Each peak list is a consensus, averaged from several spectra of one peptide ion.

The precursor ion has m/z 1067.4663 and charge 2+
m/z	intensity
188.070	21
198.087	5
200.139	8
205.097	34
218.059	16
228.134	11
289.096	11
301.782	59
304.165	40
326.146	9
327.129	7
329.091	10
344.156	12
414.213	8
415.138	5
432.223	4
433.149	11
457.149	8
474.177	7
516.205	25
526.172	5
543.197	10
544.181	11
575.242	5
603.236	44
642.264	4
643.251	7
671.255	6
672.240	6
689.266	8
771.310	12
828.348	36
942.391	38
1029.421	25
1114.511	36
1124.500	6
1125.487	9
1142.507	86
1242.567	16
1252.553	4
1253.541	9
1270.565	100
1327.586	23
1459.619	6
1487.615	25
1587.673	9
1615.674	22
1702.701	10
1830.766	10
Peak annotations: y1 +W = 205.097; y2 +V = 304.165; y3 +Q = 432.223; b4 = 516.205; b5 +S = 603.236; b7 +PQ = 828.348; b8 +N = 942.391; b9 +S = 1029.421; b10 +I = 1142.507; b11 +Q = 1270.565; b12 +G = 1327.586; b13 +C(cam) = 1487.615; b14 +Q = 1615.674; b15 +S = 1702.701; b16 +Q = 1830.766; y3-H2O = 414.213; b10-H2O = 1124.500; b10-NH3 = 1125.487; b11-H2O = 1252.553; b11-NH3 = 1253.541; a5 = 575.242; a10 = 1114.511; a11 = 1242.567; a13 = 1459.619; a14 = 1587.673; internal QV-CO = 200.139; internal GC(cam) = 218.059; internal QV = 228.134; internal C(cam)Q = 289.096; internal QSQ-H2O = 326.146; internal QSQ = 344.156; internal GC(cam)QS = 433.149; internal QGC(cam)Q = 474.177
Rank 1: DEDRSPQNSIQGC(cam)QSQVW (prob. 99%)
Formula: C86H132N28O34S | Matched intensity: 79% | Cleavages seen: 13 of 17 | From protein: Cysteine desulfuration protein SufE (sufE, P76194) | Protein's organism: Escherichia coli | Residues the ladder does not order: D1-R4, P6-Q7

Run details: The sample is from Escherichia coli. The data were collected using HCD fragmentation.